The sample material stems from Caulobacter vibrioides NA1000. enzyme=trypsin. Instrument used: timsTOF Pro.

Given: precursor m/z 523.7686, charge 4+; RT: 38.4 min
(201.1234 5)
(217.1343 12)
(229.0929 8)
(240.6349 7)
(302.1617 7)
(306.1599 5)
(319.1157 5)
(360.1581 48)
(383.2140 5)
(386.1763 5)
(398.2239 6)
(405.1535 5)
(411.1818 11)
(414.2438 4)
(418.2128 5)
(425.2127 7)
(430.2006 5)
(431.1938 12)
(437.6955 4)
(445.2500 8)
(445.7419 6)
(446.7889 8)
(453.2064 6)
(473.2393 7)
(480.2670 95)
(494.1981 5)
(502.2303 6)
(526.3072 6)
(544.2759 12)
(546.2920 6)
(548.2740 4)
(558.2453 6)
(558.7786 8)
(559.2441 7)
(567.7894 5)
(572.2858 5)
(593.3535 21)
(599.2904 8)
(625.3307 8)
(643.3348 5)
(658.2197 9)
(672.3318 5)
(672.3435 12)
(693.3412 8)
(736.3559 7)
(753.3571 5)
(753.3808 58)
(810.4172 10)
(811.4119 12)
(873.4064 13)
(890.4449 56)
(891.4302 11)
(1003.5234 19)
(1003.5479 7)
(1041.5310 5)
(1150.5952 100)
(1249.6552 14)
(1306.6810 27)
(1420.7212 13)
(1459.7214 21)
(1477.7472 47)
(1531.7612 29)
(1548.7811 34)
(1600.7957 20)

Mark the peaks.
383.2140	y3
480.2670	y4
240.6349	y4^2
593.3535	y5
753.3808	y6
890.4449	y7
1003.5234	y8
1150.5952	y9
1249.6552	y10
625.3307	y10^2
1306.6810	y11
1420.7212	y12
1477.7472	y13
1548.7811	y14
810.4172	y15^2
360.1581	b3
473.2393	b4
544.2759	b5
672.3435	b7
736.3559	y6-NH3
873.4064	y7-NH3
1531.7612	y14-NH3
217.1343	a2
445.2500	a4
229.0929	int GNG
411.1818	int LHC[+57.0215]
431.1938	int MDLA
558.2453	int FLHC[+57.0215]

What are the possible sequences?
1) LMDLAAGNGVFLHC[+57.0215]LPAHR	0.99

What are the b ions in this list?
b3, b4, b5 and b7.

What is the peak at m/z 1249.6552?
The peak at m/z 1249.6552 comes from y10, that is, the last 10 residues (VFLHCLPAHR), charge 1+.

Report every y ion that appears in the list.
y3, y4, y5, y6, y7, y8, y9, y10, y11, y12, y13, y14 and y15.